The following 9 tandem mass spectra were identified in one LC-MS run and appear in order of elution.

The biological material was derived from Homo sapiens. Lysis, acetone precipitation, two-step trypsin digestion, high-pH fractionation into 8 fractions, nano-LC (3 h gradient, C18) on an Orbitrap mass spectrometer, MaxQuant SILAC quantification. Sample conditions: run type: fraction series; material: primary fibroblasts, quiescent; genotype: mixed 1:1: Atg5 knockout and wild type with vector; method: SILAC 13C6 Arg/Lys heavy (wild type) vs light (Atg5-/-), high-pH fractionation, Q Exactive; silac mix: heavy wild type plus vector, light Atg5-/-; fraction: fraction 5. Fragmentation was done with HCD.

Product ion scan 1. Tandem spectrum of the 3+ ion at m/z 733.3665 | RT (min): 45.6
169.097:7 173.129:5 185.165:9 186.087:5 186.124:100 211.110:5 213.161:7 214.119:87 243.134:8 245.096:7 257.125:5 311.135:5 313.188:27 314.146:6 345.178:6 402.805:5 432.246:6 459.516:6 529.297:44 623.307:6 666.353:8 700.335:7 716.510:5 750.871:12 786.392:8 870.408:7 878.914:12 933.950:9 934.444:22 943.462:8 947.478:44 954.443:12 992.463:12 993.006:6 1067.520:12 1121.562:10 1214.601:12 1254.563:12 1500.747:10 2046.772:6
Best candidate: NVVQGGAATGQFLC[Carbamidomethyl]QHPDVAK as its M+1 isotope
Probability: 0.90
Mods: carbamidomethylation on C14 | Chemical formula: C94H149N29O30S | Cleavages seen: 12 of 20 | Protein: 4-trimethylaminobutyraldehyde dehydrogenase (ALDH9A1, P49189) | Protein positions: 207-227 | Protein's organism: Homo sapiens | Observed mass: 2197.078 Da (M+1 peak)
Identified fragments: y4 432.246 | y5 529.297 | y6 666.353 | y8 954.443 | y9 1067.520 | y10 1214.601 | y12(2+) 700.335 | y13 1500.747 | y13(2+) 750.871 | y14(2+) 786.392 | y17(2+) 878.914 | b2 214.119 | b3 313.188 | y17-NH3(2+) 870.408 | y18-H2O(2+) 933.950 | y18-NH3(2+) 934.444 | a2 186.124 | int QG 186.087 | int GGAA 257.125 | int QGGA 314.146

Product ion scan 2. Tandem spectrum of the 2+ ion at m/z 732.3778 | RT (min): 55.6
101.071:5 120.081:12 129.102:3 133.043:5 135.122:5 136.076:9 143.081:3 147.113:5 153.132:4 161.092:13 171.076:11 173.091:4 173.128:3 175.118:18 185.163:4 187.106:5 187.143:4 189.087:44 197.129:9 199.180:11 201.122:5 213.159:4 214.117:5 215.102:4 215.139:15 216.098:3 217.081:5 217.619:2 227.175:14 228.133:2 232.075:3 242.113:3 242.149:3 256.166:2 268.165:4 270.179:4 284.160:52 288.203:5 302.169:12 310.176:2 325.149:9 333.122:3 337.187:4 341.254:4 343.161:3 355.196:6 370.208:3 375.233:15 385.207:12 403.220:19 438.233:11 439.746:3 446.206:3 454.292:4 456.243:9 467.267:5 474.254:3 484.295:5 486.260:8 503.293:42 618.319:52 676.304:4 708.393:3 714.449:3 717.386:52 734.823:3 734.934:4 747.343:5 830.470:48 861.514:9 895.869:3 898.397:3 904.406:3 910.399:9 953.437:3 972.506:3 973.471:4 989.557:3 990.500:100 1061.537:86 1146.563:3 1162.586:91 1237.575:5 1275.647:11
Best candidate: TSLTAC[Carbamidomethyl]LVDQSLR
Probability: 0.99
Mods: carbamidomethylation on C6 | Chemical formula: C60H106N18O22S | Error: -2.7 ppm | Cleavages seen: 11 of 12 | Protein: Thy-1 membrane glycoprotein (THY1, P04216) | Protein positions: 23-35 | Protein's organism: Homo sapiens | Observed mass: 1462.741 Da
Identified fragments: y1 175.118 | y2 288.203 | y3 375.233 | y4 503.293 | y5 618.319 | y6 717.386 | y7 830.470 | y8 990.500 | y9 1061.537 | y10 1162.586 | b2 189.087 | b3 302.169 | b4 403.220 | b5 474.254 | y4-NH3 486.260 | y8-NH3 973.471 | b2-H2O 171.076 | b3-H2O 284.160 | b4-H2O 385.207 | b5-H2O 456.243 | a2 161.092 | int TA 173.091 | int SL-CO 173.128 | int LV-CO 185.163 | int VD-CO 187.106 | int LT-CO 187.143 | int LT-H2O 197.129 | int SL 201.122 | int LV 213.159 | int VD 215.102 | int LT 215.139 | int QS 216.098 | int AC[Carbamidomethyl] 232.075 | int TAC[Carbamidomethyl] 333.122 | int VDQ 343.161 | int LTAC[Carbamidomethyl] 446.206 | imm(Q) 101.071 | imm(C(cam)) 133.043

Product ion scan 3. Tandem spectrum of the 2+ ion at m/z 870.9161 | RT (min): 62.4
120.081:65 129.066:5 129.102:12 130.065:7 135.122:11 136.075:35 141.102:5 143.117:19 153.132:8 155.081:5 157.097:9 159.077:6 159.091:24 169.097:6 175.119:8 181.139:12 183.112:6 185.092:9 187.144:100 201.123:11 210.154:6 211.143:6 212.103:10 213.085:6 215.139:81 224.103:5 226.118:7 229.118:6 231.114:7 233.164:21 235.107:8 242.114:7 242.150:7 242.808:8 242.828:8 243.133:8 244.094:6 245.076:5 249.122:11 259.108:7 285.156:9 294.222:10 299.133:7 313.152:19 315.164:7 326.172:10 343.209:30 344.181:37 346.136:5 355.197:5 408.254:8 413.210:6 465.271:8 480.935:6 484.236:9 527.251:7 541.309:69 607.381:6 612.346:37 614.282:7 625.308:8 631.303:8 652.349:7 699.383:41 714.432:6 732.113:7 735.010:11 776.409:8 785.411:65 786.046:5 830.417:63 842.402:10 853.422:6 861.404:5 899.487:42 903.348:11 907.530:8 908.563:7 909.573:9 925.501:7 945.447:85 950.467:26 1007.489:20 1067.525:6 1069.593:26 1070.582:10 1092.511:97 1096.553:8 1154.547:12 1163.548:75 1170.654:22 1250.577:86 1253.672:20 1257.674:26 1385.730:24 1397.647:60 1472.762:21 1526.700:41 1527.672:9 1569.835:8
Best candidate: TLEFSAFDMSAPTPAR
Probability: 0.99
Mods: none | Chemical formula: C77H117N19O25S | Error: -0.7 ppm | Cleavages seen: 12 of 15 | Protein: Ubiquitin-like modifier-activating enzyme ATG7 (ATG7, O95352) | Protein positions: 64-79 | Protein's organism: Homo sapiens | Observed mass: 1739.818 Da
Identified fragments: y1 175.119 | y3 343.209 | y5 541.309 | y6 612.346 | y7 699.383 | y8 830.417 | y9 945.447 | y10 1092.511 | y11 1163.548 | y12 1250.577 | y13 1397.647 | y14 1526.700 | b2 215.139 | b3 344.181 | b3-H2O 326.172 | b6-H2O 631.303 | a2 187.144 | int AP-CO 141.102 | int SA 159.077 | int AP 169.097 | int FS 235.107 | int LE 243.133 | imm(F) 120.081

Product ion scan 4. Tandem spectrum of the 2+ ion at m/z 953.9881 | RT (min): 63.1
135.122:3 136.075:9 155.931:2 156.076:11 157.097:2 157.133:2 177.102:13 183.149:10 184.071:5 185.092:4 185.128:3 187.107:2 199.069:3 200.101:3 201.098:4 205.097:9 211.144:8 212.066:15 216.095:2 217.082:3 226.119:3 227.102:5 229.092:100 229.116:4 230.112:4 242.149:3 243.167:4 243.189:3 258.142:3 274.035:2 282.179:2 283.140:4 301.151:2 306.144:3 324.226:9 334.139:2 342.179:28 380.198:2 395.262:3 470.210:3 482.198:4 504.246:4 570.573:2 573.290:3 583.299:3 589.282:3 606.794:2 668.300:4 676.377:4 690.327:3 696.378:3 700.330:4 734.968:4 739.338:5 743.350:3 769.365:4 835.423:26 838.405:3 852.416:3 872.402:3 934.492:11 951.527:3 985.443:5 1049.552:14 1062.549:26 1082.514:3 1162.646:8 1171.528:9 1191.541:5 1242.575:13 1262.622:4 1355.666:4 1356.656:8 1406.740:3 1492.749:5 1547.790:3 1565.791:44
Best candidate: NNIPIIASVSEHQPTTW
Probability: 0.99
Mods: none | Chemical formula: C85H131N23O27 | Error: +1.7 ppm | Cleavages seen: 10 of 16 | Protein: Dolichyl-diphosphooligosaccharide--protein glycosyltransferase subunit STT3A (STT3A, P46977) | Protein positions: 341-357 | Protein's organism: Homo sapiens | Observed mass: 1905.962 Da
Identified fragments: y1 205.097 | y2 306.144 | y4 504.246 | y6 769.365 | y8 985.443 | y10 1171.528 | y11 1242.575 | y12 1355.666 | y14 1565.791 | b2 229.092 | b3 342.179 | y14-H2O 1547.790 | b2-NH3 212.066 | a2 201.098 | int IA-CO 157.133 | int IP-CO 183.149 | int IA 185.128 | int SV 187.107 | int SE-H2O 199.069 | int IP 211.144 | int SE 217.082 | int QP 226.119 | int ASV 258.142 | int IPI 324.226 | int SEHQ 482.198

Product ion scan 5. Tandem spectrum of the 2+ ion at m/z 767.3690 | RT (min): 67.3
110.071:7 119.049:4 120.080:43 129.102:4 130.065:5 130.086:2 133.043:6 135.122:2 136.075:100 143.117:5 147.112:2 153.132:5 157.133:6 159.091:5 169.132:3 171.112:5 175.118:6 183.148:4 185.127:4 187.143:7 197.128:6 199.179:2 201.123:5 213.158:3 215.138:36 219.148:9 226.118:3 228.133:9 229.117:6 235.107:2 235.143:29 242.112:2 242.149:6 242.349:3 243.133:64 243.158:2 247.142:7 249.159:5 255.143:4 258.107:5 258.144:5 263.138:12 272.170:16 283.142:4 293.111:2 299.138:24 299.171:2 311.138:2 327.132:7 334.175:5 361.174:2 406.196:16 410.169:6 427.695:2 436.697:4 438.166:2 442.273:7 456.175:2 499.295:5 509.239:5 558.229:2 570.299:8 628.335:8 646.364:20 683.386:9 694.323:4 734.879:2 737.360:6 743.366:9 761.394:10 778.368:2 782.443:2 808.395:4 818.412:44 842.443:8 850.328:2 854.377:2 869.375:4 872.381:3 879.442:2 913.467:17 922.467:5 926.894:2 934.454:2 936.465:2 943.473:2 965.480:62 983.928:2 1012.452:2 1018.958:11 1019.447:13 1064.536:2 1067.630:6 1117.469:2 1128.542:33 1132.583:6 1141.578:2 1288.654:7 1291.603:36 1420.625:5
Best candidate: IEYYFGDFNLPR
Probability: 0.99
Mods: none | Chemical formula: C74H100N16O20 | Error: -4.3 ppm | Cleavages seen: 9 of 11 | Protein: Lupus La protein (SSB, P05455) | Protein positions: 21-32 | Protein's organism: Homo sapiens | Observed mass: 1532.723 Da
Identified fragments: y1 175.118 | y2 272.170 | y4 499.295 | y5 646.364 | y6 761.394 | y7 818.412 | y8 965.480 | y9 1128.542 | y10 1291.603 | b2 243.133 | b3 406.196 | y2-NH3 255.143 | a2 215.138 | int NL 228.133 | int YF-CO 283.142 | int EY 293.111 | int YY-CO 299.138 | int YF 311.138 | int YY 327.132 | int EYY-H2O 438.166 | int EYY 456.175 | imm(F) 120.080 | imm(Y) 136.075
Looks chimeric with: VFFDIAVDGEPLGR [z=2] - b2 247.142 | y4 442.273 | b4 509.239 | y6 628.335 | y7 743.366 | y9 913.467 | y11 1141.578 | y12 1288.654

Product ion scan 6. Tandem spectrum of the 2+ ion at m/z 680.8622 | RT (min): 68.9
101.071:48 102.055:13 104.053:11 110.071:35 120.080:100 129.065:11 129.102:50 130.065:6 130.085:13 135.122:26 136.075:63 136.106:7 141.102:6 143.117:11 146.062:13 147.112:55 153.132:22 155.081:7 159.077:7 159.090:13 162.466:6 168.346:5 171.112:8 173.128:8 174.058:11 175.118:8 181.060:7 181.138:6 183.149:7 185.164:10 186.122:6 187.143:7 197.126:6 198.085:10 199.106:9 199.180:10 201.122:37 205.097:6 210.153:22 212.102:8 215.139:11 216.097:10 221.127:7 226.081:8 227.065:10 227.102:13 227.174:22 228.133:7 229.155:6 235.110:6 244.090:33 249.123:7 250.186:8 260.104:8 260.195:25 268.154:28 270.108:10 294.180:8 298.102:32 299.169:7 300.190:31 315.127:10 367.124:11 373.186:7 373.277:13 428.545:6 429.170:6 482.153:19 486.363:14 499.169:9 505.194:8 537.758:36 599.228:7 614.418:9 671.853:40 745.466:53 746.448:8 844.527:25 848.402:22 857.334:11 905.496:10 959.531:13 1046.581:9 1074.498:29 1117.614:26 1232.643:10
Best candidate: QDASN[Deamidated]VMQLLLK
Probability: 0.99
Mods: deamidation on N5 | Chemical formula: C58H101N15O20S | Error: +2.2 ppm | Cleavages seen: 10 of 11 | Protein: Ran-binding protein 6 (RANBP6, O60518) | Protein positions: 583-594 | Protein's organism: Homo sapiens | Observed mass: 1359.710 Da
Identified fragments: y1 147.112 | y2 260.195 | y3 373.277 | y4 486.363 | y5 614.418 | y6 745.466 | y7 844.527 | y9 1046.581 | y10 1117.614 | y11 1232.643 | b2 244.090 | b3 315.127 | y1-H2O 129.102 | y1-NH3 130.085 | b2-H2O 226.081 | b2-NH3 227.065 | b3-NH3 298.102 | b5-H2O 499.169 | b6-NH3 599.228 | b8-H2O 857.334 | a1 101.071 | a2 216.097 | parent-H2O(2+) 671.853 | int MQL 373.186 | imm(M) 104.053

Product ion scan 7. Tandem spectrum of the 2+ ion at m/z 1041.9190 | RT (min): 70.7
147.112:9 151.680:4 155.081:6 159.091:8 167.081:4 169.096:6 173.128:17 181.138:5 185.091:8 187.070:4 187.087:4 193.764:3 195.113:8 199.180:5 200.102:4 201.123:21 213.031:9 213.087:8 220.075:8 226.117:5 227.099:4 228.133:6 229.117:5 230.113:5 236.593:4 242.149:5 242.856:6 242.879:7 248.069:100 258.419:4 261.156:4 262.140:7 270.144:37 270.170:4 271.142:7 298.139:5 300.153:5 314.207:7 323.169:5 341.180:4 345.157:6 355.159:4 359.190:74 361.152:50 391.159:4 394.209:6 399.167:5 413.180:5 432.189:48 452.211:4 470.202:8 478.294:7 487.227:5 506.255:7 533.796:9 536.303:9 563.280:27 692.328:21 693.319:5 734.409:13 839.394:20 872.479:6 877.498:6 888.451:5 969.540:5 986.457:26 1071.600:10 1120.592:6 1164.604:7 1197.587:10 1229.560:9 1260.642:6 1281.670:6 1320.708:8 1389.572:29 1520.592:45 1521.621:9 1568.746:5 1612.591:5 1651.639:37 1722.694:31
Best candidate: SC[Carbamidomethyl]IAMMC[Carbamidomethyl]NEFFEGFPDK
Probability: 0.99
Mods: carbamidomethylation on C2 and carbamidomethylation on C7 | Chemical formula: C90H131N21O28S4 | Error: -5.8 ppm | Cleavages seen: 13 of 16 | Protein: Protein S100-A4 (S100A4, P26447) | Protein positions: 80-96 | Protein's organism: Homo sapiens | Observed mass: 2081.823 Da
Identified fragments: y1 147.112 | y2 262.140 | y3 359.190 | y4 506.255 | y5 563.280 | y6 692.328 | y7 839.394 | y8 986.457 | y10 1229.560 | y11 1389.572 | y13 1651.639 | y14 1722.694 | b2 248.069 | b3 361.152 | b4 432.189 | b12 1520.592 | y3-H2O 341.180 | a2 220.075 | int PD-CO 185.091 | int EG 187.070 | int PD 213.087 | int C[Carbamidomethyl]IA 345.157 | int NEF 391.159

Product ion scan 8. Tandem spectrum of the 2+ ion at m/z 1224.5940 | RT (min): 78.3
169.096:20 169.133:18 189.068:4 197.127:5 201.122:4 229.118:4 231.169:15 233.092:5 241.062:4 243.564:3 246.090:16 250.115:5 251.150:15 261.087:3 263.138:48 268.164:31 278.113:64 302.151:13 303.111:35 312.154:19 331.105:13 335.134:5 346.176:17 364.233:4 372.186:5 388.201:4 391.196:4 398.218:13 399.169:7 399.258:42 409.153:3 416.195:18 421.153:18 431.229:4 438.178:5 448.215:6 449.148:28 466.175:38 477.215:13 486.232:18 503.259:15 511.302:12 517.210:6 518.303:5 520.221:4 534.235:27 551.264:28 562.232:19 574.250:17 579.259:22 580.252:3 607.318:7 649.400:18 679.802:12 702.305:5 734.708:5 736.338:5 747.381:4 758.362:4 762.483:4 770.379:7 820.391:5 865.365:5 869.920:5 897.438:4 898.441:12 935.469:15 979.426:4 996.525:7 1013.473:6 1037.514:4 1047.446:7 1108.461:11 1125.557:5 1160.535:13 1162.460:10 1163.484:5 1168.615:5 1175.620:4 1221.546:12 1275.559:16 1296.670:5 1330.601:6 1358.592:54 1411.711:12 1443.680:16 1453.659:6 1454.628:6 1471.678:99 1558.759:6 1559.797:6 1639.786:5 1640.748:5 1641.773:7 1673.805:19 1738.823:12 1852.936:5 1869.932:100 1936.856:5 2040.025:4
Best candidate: YNMGLPVDFDQYNELHLPAVI
Probability: 0.99
Mods: none | Chemical formula: C113H166N26O33S | Error: -4.0 ppm | Cleavages seen: 14 of 20 | Protein: Rho GTPase-activating protein 1 (ARHGAP1, Q07960) | Protein positions: 297-317 | Protein's organism: Homo sapiens | Observed mass: 2447.173 Da
Identified fragments: y2 231.169 | y4 399.258 | y6 649.400 | y7 762.483 | y10 1168.615 | y11 1296.670 | y12 1411.711 | y13 1558.759 | y14 1673.805 | y16 1869.932 | y16(2+) 935.469 | y18 2040.025 | b2 278.113 | b3 409.153 | b4 466.175 | b5 579.259 | b16 1936.856 | b2-NH3 261.087 | b4-NH3 449.148 | b5-NH3 562.232 | b7-NH3 758.362 | a2 250.115 | a4 438.178 | a5 551.264 | int GLP 268.164 | int MGL 302.151 | int NMG 303.111 | int PVD 312.154 | int LHL 364.233 | int NMGL 416.195 | int PVDFD 574.250 | int PVDFDQ 702.305

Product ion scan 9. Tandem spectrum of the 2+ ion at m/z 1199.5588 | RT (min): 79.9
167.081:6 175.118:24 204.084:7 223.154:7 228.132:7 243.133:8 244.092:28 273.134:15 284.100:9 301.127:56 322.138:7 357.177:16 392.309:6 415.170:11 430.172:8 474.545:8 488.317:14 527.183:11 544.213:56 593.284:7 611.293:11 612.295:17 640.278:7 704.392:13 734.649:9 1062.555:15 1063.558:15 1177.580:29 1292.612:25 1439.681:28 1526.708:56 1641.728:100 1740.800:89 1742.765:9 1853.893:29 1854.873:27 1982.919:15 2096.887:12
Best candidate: NWNEIVDSFDDMNLSESLLR as its M+1 isotope
Probability: 0.90
Mods: none | Chemical formula: C103H157N27O37S | Cleavages seen: 13 of 19 | Protein: Eukaryotic initiation factor 4A-I (EIF4A1, P60842) | Protein positions: 26-45 | Protein's organism: Homo sapiens | Observed mass: 2397.103 Da (M+1 peak)
Identified fragments: y1 175.118 | y4 488.317 | y6 704.392 | y9 1062.555 | y10 1177.580 | y11 1292.612 | y12 1439.681 | y13 1526.708 | y14 1641.728 | y15 1740.800 | y16 1853.893 | y17 1982.919 | b2 301.127 | b3 415.170 | b4 544.213 | b2-NH3 284.100 | b4-NH3 527.183 | a2 273.134 | int NL 228.132 | int EI 243.133 | int NE 244.092 | int NEI 357.177 | int WNE 430.172 | y9 M+1 1063.558